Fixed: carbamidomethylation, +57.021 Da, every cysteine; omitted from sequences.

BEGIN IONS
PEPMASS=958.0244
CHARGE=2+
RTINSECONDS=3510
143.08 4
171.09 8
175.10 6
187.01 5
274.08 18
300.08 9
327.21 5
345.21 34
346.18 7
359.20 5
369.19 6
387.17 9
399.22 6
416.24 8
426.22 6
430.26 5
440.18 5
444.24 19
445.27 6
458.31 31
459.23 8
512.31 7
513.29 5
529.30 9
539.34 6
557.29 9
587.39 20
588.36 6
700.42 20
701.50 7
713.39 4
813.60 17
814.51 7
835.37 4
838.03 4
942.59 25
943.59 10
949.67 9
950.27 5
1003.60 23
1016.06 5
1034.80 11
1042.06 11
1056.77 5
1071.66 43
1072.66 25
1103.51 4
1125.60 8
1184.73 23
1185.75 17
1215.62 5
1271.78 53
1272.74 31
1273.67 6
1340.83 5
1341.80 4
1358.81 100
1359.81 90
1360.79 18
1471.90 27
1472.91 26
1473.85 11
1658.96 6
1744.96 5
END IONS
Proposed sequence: VASGEISSLEEIIELGLR (prob. 0.99)
PTMs: none; Chemical formula: C83H143N21O30; Mass error: +1.7 ppm; Bonds covered: 13 of 17; Taxon: Nitrosopumilus maritimus; Order not fixed by the main ion series: V1-A2, S3-E5, G16-L17
Explained peaks: {"a2": 143.08, "b2": 171.09, "y1": 175.10, "y3-H2O": 327.21, "y3": 345.21, "a5": 416.24, "b5-H2O": 426.22, "b5": 444.24, "b5 isotope": 445.27, "y4": 458.31, "y4 isotope": 459.23, "a6": 529.30, "b6-H2O": 539.34, "b6": 557.29, "y5": 587.39, "y5 isotope": 588.36, "y6": 700.42, "y6 isotope": 701.50, "b8-H2O": 713.39, "y7": 813.60, "y7 isotope": 814.51, "y8": 942.59, "y8 isotope": 943.59, "y9": 1071.66, "y9 isotope": 1072.66, "y10": 1184.73, "y10 isotope": 1185.75, "b12": 1215.62, "y11": 1271.78, "y11 isotope": 1272.74, "y12-H2O": 1340.83, "y12": 1358.81, "y12 isotope": 1359.81, "y13": 1471.90, "y13 isotope": 1472.91, "y16": 1744.96}

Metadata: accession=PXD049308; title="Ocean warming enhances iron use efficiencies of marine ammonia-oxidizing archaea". Organism: Nitrosopumilus maritimus SCM1. Sample conditions: strain: SCM1; material: whole cells; medium: trace metal clean medium with 1 mM ammonia. Protease used: trypsin. Instrument: Orbitrap Fusion. Fragment tolerance: 0.5 m/z.